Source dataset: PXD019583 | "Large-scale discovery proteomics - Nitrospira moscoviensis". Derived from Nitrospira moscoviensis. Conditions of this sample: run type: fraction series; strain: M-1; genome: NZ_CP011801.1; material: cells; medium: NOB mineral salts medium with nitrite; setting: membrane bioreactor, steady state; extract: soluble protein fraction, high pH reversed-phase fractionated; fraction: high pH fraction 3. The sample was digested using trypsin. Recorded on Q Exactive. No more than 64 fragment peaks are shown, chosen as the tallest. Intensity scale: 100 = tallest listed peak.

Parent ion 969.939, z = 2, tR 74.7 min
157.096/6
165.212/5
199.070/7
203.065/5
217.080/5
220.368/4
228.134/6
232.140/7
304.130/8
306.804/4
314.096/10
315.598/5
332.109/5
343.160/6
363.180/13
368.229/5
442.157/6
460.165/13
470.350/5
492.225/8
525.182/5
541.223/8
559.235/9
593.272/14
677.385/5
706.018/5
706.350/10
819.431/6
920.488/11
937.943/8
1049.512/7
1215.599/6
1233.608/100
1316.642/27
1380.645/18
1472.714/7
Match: DSEAGVM(ox)PSETLLTEMGR [0.99]
Share of listed intensity explained: 85%
Cleavages seen: 13 of 17
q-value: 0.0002
Residues the ladder does not order: D1-S2, A4-G5, P8-S9, G17-R18
Peak labels:
y11 1233.608
y12-CH4SO 1316.642
y12 1380.645
y5 593.272
b5 460.165
y3 363.180
y8 920.488
y6 706.350
b3-H2O 314.096
b6 559.235
precursor-CH4SO^2 937.943
y4 492.225
int(GVM(ox)) 304.130
b6-H2O 541.223
y2 232.140
int(SE-H2O) 199.070
y9 1049.512
int(AGV) 228.134
b5-H2O 442.157
y7 819.431
y11-H2O 1215.599
int(GV) 157.096
b2 203.065
int(SE) 217.080
b3 332.109